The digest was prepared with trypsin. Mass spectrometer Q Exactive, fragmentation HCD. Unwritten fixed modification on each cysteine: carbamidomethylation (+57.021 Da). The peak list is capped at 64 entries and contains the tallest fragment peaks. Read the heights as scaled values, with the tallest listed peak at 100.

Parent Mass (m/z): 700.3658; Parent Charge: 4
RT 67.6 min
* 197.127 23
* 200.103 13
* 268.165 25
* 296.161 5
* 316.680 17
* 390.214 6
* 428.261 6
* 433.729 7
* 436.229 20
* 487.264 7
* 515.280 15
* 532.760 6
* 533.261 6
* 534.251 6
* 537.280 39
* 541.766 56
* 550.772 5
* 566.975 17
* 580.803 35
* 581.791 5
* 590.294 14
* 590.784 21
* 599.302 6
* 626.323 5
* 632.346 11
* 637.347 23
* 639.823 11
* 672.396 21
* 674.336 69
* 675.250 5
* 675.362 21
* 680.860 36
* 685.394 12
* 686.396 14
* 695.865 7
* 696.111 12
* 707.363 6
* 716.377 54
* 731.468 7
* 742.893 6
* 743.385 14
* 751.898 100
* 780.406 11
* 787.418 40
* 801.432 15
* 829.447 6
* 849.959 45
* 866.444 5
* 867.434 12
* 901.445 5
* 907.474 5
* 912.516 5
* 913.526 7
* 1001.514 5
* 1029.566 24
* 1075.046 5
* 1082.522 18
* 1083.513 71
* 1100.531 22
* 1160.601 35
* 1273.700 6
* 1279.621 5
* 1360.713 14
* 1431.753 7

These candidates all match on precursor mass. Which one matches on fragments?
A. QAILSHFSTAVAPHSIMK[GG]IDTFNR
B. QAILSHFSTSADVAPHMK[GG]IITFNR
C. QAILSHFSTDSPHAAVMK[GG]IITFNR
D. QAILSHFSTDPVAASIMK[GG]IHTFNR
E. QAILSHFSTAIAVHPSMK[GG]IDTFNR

It's D: QAILSHFSTDPVAASIMK[GG]IHTFNR.

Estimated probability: 0.99
Marked peaks: 197.127 int PV, 200.103 b2, 268.165 int PVA, 296.161 b3-NH3, 316.680 b6-H2O 2+, 390.214 b7-H2O 2+, 433.729 b8-H2O 2+, 436.229 y3, 515.280 y7 2+, 537.280 y4, 541.766 b10-H2O 2+, 550.772 b10 2+, 566.975 y14 3+, 580.803 y8 2+, 590.294 b11-H2O 2+, 590.784 b11-NH3 2+, 599.302 b11 2+, 632.346 b6-H2O, 637.347 y9 2+, 639.823 b12-H2O 2+, 674.336 y5, 680.860 y10 2+, 695.865 precursor-H2O 4+, 696.111 precursor-NH3 4+, 716.377 y11 2+, 742.893 y12-H2O 2+, 743.385 y12-NH3 2+, 751.898 y12 2+, 780.406 b7-NH3, 787.418 y6, 801.432 y13 2+, 849.959 y14 2+, 866.444 b8-H2O, 867.434 b8-NH3, 907.474 y15 2+, 1001.514 y17 2+, 1029.566 y7, 1075.046 y18 2+, 1082.522 b10-H2O, 1083.513 b10-NH3, 1100.531 b10, 1160.601 y8, 1279.621 b12-NH3, 1360.713 y10, 1431.753 y11